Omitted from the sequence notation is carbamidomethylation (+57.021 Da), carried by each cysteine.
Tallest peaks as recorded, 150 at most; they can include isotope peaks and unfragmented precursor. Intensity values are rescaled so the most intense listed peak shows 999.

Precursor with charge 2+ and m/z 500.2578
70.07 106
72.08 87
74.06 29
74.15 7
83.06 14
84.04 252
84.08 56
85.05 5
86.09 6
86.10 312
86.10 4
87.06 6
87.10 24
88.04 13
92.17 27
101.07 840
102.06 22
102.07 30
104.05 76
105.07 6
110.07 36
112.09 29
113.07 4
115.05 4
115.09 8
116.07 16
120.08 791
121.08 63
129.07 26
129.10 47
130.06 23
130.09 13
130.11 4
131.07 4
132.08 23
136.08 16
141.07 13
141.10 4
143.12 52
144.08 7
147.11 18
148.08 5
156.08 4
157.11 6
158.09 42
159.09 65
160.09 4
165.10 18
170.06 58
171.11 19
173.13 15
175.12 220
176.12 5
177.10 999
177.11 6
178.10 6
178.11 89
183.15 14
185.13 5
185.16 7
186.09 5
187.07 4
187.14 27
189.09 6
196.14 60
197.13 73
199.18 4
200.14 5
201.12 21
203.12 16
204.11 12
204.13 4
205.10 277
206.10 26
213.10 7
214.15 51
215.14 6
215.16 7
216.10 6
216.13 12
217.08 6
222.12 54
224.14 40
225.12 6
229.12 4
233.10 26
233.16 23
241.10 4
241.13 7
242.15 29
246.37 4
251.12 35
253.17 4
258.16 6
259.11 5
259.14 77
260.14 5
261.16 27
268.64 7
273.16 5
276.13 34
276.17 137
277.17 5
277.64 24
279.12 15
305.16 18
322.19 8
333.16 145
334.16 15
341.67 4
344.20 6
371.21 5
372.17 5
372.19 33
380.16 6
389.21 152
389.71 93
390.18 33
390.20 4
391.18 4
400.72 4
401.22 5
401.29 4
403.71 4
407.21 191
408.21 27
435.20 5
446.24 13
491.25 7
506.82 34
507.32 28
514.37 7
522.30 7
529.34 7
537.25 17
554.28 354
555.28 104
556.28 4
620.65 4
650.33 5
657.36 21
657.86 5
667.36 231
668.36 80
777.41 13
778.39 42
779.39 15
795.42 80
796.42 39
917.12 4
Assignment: GFQLFMTR
Probability: 0.99
Formula: C46H70N12O11S; Stretches of unproven order: G1-F2
Fragment assignments: 74.06 (Imm-T); 84.04 (Imm-Q-NH3); 85.05 (Imm-Q-NH3 13C); 86.10 (Imm-L/I); 87.10 (Imm-L/I 13C); 101.07 (Imm-Q); 102.07 (Imm-Q 13C); 104.05 (Imm-M); 112.09 (Imm-R-NH3); 120.08 (Imm-F); 121.08 (Imm-F 13C); 157.11 (y(1)-H2O); 158.09 (y(1)-NH3); 175.12 (y(1)); 176.12 (y(1) 13C); 177.10 (a(2)); 178.11 (a(2) 13C); 205.10 (b(2)); 206.10 (b(2) 13C); 214.15 (int. QL-CO); 215.16 (int. QL-CO 13C); 233.10 (int. MT); 233.16 (int. LF-CO); 242.15 (int. QL); 251.12 (int. FM-CO); 258.16 (y(2)-H2O); 259.14 (y(2)-NH3); 260.14 (y(2)-NH3 13C); 261.16 (int. LF); 268.64 (y(4)-H2O 2+); 276.13 (int. FQ); 276.17 (y(2)); 277.17 (y(2) 13C); 277.64 (y(4) 2+); 279.12 (int. FM); 305.16 (a(3)); 333.16 (b(3)); 334.16 (b(3) 13C); 380.16 (int. FMT); 389.21 (y(6)-H2O 2+); 389.71 (y(6)-H2O 2+ 13C); 390.18 (y(3)-NH3); 391.18 (y(3)-NH3 13C); 407.21 (y(3)); 408.21 (y(3) 13C); 446.24 (b(4)); 491.25 (parent-H2O 2+); 537.25 (y(4)-NH3); 554.28 (y(4)); 555.28 (y(4) 13C); 556.28 (y(4) 13C2); 650.33 (y(5)-NH3); 667.36 (y(5)); 668.36 (y(5) 13C); 777.41 (y(6)-H2O); 778.39 (y(6)-NH3); 779.39 (y(6)-NH3 13C); 795.42 (y(6)); 796.42 (y(6) 13C)

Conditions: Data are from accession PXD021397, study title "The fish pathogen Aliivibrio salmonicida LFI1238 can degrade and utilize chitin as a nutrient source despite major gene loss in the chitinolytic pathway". The sample derives from Aliivibrio salmonicida LFI1238. Experimental condition: strain: LFI1238; medium: minimal medium with 1% beta-chitin as sole carbon source; time: mid-exponential phase. Enzymatic digestion was performed using trypsin. Fragmentation: HCD; instrument: Q Exactive.